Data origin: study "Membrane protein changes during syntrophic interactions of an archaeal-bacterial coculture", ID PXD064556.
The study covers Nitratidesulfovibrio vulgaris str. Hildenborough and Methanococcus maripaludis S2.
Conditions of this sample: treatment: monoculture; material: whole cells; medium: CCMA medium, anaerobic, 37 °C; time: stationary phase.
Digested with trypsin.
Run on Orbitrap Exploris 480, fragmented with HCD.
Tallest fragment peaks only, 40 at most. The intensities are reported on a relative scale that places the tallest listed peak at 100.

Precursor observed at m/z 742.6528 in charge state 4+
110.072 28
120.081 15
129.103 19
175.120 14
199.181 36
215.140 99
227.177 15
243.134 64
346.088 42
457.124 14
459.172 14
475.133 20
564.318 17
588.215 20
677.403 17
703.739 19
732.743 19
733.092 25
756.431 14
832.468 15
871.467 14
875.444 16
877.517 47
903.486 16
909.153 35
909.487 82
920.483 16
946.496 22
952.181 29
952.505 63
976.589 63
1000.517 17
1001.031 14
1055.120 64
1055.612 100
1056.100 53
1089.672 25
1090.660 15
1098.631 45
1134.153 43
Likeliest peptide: IEDDDIASPSGKLTIADHLVSLLFIER
Certainty: almost certain, 99%
Modifications: none
Elemental formula: C132H215N33O44
Calculated monoisotopic mass: 2966.5601 Da
Precursor error: +7.4 ppm
Share of listed intensity explained: 69%
Bond coverage: 13 of 26
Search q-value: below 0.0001
Measured neutral mass: 2966.582 Da
Stretches of unproven order: P9-H18, S21-L22, F24-E26
Peak annotations: imm. H (110.072); imm. F (120.081); y1 (175.120); LL-CO internal (199.181); a2 (215.140); LL internal (227.177); b2 (243.134); DDD internal (346.088); DDDI internal (459.172); EDDD internal (475.133); y4 (564.318); b5 (588.215); y5 (677.403); y19^3 (703.739); y20^3 (732.743); y21^3 (756.431); y23^3 (832.468); y7 (877.517); y25^3 (909.153); y25^3 M+1 (909.487); y26^3 (952.181); y8 (976.589); y19^2 (1055.120); y9 (1089.672); y20^2 (1098.631); y21^2 (1134.153)